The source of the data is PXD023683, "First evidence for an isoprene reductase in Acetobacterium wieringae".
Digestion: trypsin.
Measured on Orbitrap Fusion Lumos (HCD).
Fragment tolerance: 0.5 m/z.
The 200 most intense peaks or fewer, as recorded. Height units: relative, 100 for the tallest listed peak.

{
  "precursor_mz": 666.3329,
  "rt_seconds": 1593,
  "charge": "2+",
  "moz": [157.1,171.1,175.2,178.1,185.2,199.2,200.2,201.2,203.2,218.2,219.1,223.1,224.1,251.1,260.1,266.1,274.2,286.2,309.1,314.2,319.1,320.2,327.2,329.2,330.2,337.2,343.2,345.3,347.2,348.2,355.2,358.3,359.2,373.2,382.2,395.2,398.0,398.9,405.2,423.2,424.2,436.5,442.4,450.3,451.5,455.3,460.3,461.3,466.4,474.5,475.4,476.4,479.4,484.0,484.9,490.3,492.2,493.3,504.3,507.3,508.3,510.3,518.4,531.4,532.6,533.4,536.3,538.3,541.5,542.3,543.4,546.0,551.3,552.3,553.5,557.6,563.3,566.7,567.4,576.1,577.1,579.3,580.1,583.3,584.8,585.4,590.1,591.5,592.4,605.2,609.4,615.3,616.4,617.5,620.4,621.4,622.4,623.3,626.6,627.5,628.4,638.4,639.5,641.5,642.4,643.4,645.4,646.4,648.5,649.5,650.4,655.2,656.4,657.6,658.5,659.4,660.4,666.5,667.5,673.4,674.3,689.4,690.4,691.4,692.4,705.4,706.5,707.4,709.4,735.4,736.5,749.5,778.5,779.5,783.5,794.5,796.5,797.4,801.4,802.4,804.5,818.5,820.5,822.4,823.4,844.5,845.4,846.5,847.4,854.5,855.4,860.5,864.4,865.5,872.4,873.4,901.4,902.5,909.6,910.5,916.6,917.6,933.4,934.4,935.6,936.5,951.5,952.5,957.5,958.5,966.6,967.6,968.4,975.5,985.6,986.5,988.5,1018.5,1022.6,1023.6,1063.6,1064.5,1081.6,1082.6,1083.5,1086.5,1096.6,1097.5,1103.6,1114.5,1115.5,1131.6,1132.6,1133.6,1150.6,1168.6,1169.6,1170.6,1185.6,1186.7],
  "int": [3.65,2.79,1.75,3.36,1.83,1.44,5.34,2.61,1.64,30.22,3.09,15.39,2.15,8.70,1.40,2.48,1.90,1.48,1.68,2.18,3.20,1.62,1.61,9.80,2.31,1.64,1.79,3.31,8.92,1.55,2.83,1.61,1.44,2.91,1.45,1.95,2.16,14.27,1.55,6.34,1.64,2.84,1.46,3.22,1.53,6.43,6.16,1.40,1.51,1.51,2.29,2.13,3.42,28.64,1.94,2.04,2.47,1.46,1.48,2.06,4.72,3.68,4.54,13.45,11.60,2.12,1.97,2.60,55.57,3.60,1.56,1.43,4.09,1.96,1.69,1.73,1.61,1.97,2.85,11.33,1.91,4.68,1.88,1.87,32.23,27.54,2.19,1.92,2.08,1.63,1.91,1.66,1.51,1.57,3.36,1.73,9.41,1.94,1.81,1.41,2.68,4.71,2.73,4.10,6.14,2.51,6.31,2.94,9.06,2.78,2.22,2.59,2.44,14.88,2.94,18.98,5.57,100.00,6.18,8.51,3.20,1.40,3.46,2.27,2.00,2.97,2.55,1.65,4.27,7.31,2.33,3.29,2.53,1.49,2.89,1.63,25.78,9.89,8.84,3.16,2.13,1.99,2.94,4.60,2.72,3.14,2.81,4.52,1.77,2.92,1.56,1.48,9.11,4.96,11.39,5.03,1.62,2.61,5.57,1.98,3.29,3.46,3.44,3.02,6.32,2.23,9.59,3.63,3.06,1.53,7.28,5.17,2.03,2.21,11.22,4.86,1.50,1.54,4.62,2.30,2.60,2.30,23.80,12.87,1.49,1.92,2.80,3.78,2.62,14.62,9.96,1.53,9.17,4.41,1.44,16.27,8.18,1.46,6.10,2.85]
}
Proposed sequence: YSN[Deamidated]GLHQAIEAK (0.99)
Modified residues: deamidation on N3 | Formula: C58H90N16O20 | Theoretical neutral mass: 1330.6517 Da | Precursor mass error: -0.4 ppm | Backbone bonds with an ion: 11 of 11 | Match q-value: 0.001 | Stretches of unproven order: none
Fragment matches: 200.2 -> y2-H2O | 218.2 -> y2 | 223.1 -> a2 | 251.1 -> b2 | 329.2 -> y3-H2O | 347.2 -> y3 | 395.2 -> a4 | 398.9 -> y7^2+ | 405.2 -> b4-H2O | 423.2 -> b4 | 424.2 -> b4 13C | 455.3 -> y8^2+ | 460.3 -> y4 | 461.3 -> y4 13C | 484.0 -> y9^2+ | 508.3 -> a5 | 531.4 -> y5 | 536.3 -> b5 | 541.5 -> y10^2+ | 584.8 -> y11^2+ | 642.4 -> y6-NH3 | 643.4 -> y6-NH3 13C | 645.4 -> a6 | 657.6 -> precursor-H2O^2+ | 659.4 -> y6 | 660.4 -> y6 13C | 673.4 -> b6 | 674.3 -> b6 13C | 796.5 -> y7 | 797.4 -> y7 13C | 801.4 -> b7 | 802.4 -> b7 13C | 872.4 -> b8 | 873.4 -> b8 13C | 909.6 -> y8 | 910.5 -> y8 13C | 966.6 -> y9 | 985.6 -> b9 | 986.5 -> b9 13C | 1063.6 -> y10-H2O | 1081.6 -> y10 | 1082.6 -> y10 13C | 1096.6 -> b10-H2O | 1097.5 -> b10-NH3 | 1114.5 -> b10 | 1115.5 -> b10 13C | 1150.6 -> y11-H2O | 1168.6 -> y11 | 1169.6 -> y11 13C | 1185.6 -> b11 | 1186.7 -> b11 13C